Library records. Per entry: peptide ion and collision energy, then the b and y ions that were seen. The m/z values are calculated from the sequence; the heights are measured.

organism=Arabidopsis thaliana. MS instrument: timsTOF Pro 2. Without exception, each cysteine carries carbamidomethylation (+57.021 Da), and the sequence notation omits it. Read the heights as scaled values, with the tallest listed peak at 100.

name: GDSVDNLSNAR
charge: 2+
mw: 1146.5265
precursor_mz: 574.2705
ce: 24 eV
productMz: [789.385,447.231,260.088,674.358,888.453,701.310,560.315,902.385,975.485]
rel_int: [100,58,45,45,36,33,30,29,8]
label: ["y7","y4","b3","y6","y8","b7","y5","b9","y9"]

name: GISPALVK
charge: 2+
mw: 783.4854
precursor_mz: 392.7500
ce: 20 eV
productMz: [614.387,527.355,430.302,638.387,359.265,539.319]
rel_int: [100,56,29,21,16,9]
label: ["y6","y5","y4","b7","y3","b6"]

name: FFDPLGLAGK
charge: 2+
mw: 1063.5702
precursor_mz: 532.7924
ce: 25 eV
productMz: [655.414,677.329,917.509,770.441,790.413,410.171,275.171,445.277,558.361,295.144]
rel_int: [100,98,95,79,77,77,73,69,35,9]
label: ["y7","b6","y9","y8","b7","b3","y3","y5","y6","b2"]

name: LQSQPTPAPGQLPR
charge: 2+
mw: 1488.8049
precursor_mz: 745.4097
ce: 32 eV
productMz: [457.241,667.389,655.341,835.478,1033.579,920.484,1161.637,936.526,1248.670]
rel_int: [100,92,83,68,63,60,54,30,6]
label: ["b4","y6","b6","y8","y10","b9","y11","y9","y12"]

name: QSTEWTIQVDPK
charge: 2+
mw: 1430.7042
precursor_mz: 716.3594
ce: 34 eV
productMz: [359.193,244.166,586.320,800.451,986.531,1216.621,699.404,846.399]
rel_int: [100,98,98,90,76,69,57,35]
label: ["y3","y2","y5","y7","y8","y10","y6","b7"]

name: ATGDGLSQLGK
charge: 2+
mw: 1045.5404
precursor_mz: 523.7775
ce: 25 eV
productMz: [874.463,445.277,317.218,532.309,817.441,702.414,515.246,975.511]
rel_int: [100,71,63,53,48,47,36,31]
label: ["y9","y4","y3","y5","y8","y7","b6","y10"]

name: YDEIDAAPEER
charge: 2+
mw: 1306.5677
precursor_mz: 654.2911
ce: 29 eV
productMz: [530.257,408.140,787.358,1029.485,279.098,672.331,636.251,900.442,1144.512,521.224,601.294,778.325]
rel_int: [100,81,76,68,66,63,59,56,55,51,49,35]
label: ["y4","b3","y7","y9","b2","y6","b5","y8","y10","b4","y5","b7"]